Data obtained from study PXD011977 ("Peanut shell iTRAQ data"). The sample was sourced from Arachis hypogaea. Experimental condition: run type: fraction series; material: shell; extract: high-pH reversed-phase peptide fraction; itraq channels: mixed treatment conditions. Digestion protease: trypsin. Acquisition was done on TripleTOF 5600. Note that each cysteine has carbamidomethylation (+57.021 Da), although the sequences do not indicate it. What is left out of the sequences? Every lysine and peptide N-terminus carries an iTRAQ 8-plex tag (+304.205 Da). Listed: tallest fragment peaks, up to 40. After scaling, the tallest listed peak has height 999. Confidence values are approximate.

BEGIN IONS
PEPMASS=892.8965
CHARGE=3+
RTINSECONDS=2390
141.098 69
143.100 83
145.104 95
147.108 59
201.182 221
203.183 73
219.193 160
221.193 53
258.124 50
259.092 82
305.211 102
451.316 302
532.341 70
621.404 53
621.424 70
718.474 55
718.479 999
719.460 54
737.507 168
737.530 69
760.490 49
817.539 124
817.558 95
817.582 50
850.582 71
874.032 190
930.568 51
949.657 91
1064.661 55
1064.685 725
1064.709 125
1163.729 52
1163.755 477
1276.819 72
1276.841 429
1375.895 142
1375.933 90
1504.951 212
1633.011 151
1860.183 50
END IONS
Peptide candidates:
1. KIVDVLVEQNIVPGIK (prob. 99%)
Chemical formula: C102[13C]21H214N29[15N]3O32
Calculated mass: 2675.6718 Da
Mass error: -1.5 ppm
Matched intensity: 70%
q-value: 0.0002
Annotated peaks:
718.479,y4
1064.685,b4
1163.755,b5
1276.841,b6
451.316,y1
1504.951,b8
874.032,b10++
737.507,b1
1633.011,b9
1375.895,b7
817.539,y5
305.211,tag ion
949.657,b3
850.582,b2
621.424,y3
930.568,b11++